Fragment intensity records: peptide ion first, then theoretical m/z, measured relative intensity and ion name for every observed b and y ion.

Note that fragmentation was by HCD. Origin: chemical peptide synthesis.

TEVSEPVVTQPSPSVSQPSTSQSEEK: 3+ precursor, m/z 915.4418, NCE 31
m/z:147.113; height:3; ann:y1
m/z:203.103; height:20; ann:y3 2+
m/z:231.098; height:45; ann:b2
m/z:276.155; height:1; ann:y2
m/z:330.166; height:21; ann:b3
m/z:417.198; height:5; ann:b4
m/z:492.230; height:7; ann:y4
m/z:496.730; height:25; ann:y9 2+
m/z:546.241; height:13; ann:b5
m/z:620.289; height:9; ann:y5
m/z:643.293; height:4; ann:b6
m/z:707.321; height:11; ann:y6
m/z:742.362; height:12; ann:b7
m/z:745.852; height:22; ann:y14 2+
m/z:789.368; height:8; ann:y15 2+
m/z:808.368; height:11; ann:y7
m/z:837.894; height:23; ann:y16 2+
m/z:841.430; height:14; ann:b8
m/z:895.400; height:10; ann:y8
m/z:942.478; height:3; ann:b9
m/z:992.453; height:100; ann:y9
m/z:1070.536; height:8; ann:b10
m/z:1100.042; height:1; ann:y21 2+
m/z:1120.512; height:6; ann:y10
m/z:1167.589; height:1; ann:b11
m/z:1207.544; height:23; ann:y11
m/z:1254.621; height:5; ann:b12
m/z:1306.612; height:4; ann:y12
m/z:1438.706; height:1; ann:b14
m/z:1490.697; height:13; ann:y14
m/z:1537.774; height:1; ann:b15
m/z:1577.729; height:1; ann:y15
m/z:1674.782; height:10; ann:y16

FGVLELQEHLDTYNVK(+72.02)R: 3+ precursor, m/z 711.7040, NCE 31
m/z:175.119; height:39; ann:y1
m/z:205.097; height:100; ann:b2
m/z:304.166; height:65; ann:b3
m/z:375.235; height:13; ann:y2
m/z:417.250; height:8; ann:b4
m/z:474.303; height:5; ann:y3
m/z:546.292; height:10; ann:b5
m/z:583.814; height:3; ann:b10 2+
m/z:588.346; height:17; ann:y4
m/z:609.317; height:22; ann:y9 2+
m/z:641.327; height:3; ann:b11 2+
m/z:659.376; height:2; ann:b6
m/z:673.839; height:6; ann:y10 2+
m/z:737.868; height:13; ann:y11 2+
m/z:751.410; height:21; ann:y5
m/z:787.435; height:1; ann:b7
m/z:794.410; height:43; ann:y12 2+
m/z:830.404; height:2; ann:b14 2+
m/z:852.457; height:35; ann:y6
m/z:858.931; height:37; ann:y13 2+
m/z:915.473; height:71; ann:y14 2+
m/z:916.477; height:30; ann:b8
m/z:965.007; height:11; ann:y15 2+
m/z:967.484; height:25; ann:y7
m/z:993.518; height:24; ann:y16 2+
m/z:1080.568; height:30; ann:y8
m/z:1217.627; height:20; ann:y9
m/z:1281.647; height:1; ann:b11
m/z:1346.670; height:12; ann:y10
m/z:1474.729; height:4; ann:y11
m/z:1587.812; height:1; ann:y12

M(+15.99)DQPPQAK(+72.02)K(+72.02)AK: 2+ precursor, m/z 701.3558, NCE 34
m/z:147.113; height:8; ann:y1
m/z:218.150; height:6; ann:y2
m/z:263.070; height:17; ann:b2
m/z:391.128; height:34; ann:b3
m/z:418.266; height:8; ann:y3
m/z:457.769; height:10; ann:y7 2+
m/z:506.295; height:29; ann:y8 2+
m/z:618.382; height:8; ann:y4
m/z:689.419; height:10; ann:y5
m/z:817.478; height:5; ann:y6
m/z:914.531; height:33; ann:y7
m/z:1011.583; height:100; ann:y8
m/z:1139.642; height:2; ann:y9
m/z:1254.669; height:4; ann:y10

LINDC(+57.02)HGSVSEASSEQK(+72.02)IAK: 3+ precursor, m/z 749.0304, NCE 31
m/z:147.113; height:58; ann:y1
m/z:218.150; height:100; ann:y2
m/z:227.175; height:63; ann:b2
m/z:330.208; height:6; ann:y5 2+
m/z:331.234; height:52; ann:y3
m/z:341.218; height:3; ann:b3
m/z:394.729; height:15; ann:y6 2+
m/z:481.761; height:22; ann:y8 2+
m/z:498.732; height:3; ann:b9 2+
m/z:531.350; height:32; ann:y4
m/z:616.276; height:8; ann:b5
m/z:625.317; height:15; ann:y11 2+
m/z:659.409; height:23; ann:y5
m/z:718.367; height:5; ann:y13 2+
m/z:729.320; height:8; ann:b14 2+
m/z:788.451; height:26; ann:y6
m/z:810.356; height:6; ann:b7
m/z:875.483; height:70; ann:y7
m/z:895.423; height:6; ann:y16 2+
m/z:962.515; height:59; ann:y8
m/z:1033.552; height:57; ann:y9
m/z:1049.989; height:1; ann:b19 2+
m/z:1083.489; height:9; ann:b10
m/z:1162.595; height:5; ann:y10
m/z:1249.627; height:34; ann:y11
m/z:1348.695; height:5; ann:y12
m/z:1435.728; height:4; ann:y13
m/z:1492.749; height:10; ann:y14

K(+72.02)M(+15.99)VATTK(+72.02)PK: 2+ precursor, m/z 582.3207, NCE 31
m/z:147.113; height:6; ann:y1
m/z:244.166; height:76; ann:y2
m/z:348.159; height:60; ann:b2
m/z:444.282; height:12; ann:y3
m/z:447.227; height:24; ann:b3
m/z:482.263; height:1; ann:y8 2+
m/z:509.268; height:1; ann:b8 2+
m/z:518.264; height:7; ann:b4
m/z:545.329; height:12; ann:y4
m/z:619.312; height:3; ann:b5
m/z:646.377; height:36; ann:y5
m/z:717.414; height:72; ann:y6
m/z:720.360; height:4; ann:b6
m/z:816.483; height:100; ann:y7
m/z:920.476; height:3; ann:b7
m/z:963.518; height:20; ann:y8

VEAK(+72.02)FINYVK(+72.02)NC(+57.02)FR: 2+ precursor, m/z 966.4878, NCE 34
m/z:175.119; height:28; ann:y1
m/z:229.118; height:100; ann:b2
m/z:300.155; height:26; ann:b3
m/z:322.187; height:19; ann:y2
m/z:500.271; height:35; ann:b4
m/z:647.340; height:17; ann:b5
m/z:760.424; height:7; ann:b6
m/z:1037.530; height:8; ann:b8

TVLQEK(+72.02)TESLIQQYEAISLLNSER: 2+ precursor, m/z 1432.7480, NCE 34
m/z:175.119; height:100; ann:y1
m/z:201.123; height:62; ann:b2
m/z:505.237; height:63; ann:y4
m/z:571.309; height:45; ann:b5
m/z:818.437; height:84; ann:y7
m/z:1294.664; height:41; ann:y11
m/z:1550.781; height:44; ann:y13